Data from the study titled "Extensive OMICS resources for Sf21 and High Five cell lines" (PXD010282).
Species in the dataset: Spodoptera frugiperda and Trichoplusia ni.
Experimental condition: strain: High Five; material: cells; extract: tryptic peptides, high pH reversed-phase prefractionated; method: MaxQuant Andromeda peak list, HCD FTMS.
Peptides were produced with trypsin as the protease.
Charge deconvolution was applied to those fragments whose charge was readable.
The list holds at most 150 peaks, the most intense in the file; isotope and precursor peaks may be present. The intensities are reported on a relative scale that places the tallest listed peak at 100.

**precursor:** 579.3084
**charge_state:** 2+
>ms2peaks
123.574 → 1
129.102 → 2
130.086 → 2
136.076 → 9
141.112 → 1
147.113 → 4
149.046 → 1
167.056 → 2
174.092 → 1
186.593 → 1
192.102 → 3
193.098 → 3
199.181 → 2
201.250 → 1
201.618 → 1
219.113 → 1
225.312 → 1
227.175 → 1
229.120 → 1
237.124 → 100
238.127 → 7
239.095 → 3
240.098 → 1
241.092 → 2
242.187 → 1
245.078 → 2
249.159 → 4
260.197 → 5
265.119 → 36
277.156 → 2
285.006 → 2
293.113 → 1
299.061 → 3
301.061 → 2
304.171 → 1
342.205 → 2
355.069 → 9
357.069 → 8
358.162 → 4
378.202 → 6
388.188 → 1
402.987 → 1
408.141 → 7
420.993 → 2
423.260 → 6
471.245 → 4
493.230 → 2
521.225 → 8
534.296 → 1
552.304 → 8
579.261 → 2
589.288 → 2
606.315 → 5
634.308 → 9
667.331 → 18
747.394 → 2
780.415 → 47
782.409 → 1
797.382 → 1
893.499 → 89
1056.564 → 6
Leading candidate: TYLLDEYLK
Match confidence: firm
Modifications: none; Chemical formula: C55H84N10O17; Calculated mass: 1156.6016 Da; Precursor error: +0.6 ppm; Share of listed intensity explained: 86%; Bond coverage: 8 of 8; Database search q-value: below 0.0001; Protein match: RNA helicase (LOC113494093, A0A7E5VI89); Position in protein: 1167-1175; Organism: Trichoplusia ni; Order not fixed by the main ion series: none
Fragment ions:
  129.102 y1-H2O
  130.086 y1-NH3
  136.076 Imm-Y
  147.113 y1
  199.181 internal LL-CO
  227.175 internal LL
  229.120 internal LD
  237.124 a2
  238.127 a2+i
  242.187 y2-H2O
  245.078 internal DE
  249.159 internal YL-CO
  260.197 y2
  265.119 b2
  277.156 internal YL
  293.113 internal EY
  342.205 internal LLD
  358.162 internal LDE
  378.202 b3
  408.141 internal DEY
  423.260 y3
  471.245 internal LLDE
  521.225 internal LDEY
  534.296 y4-H2O
  552.304 y4
  606.315 b5
  667.331 y5
  780.415 y6
  893.499 y7
  1056.564 y8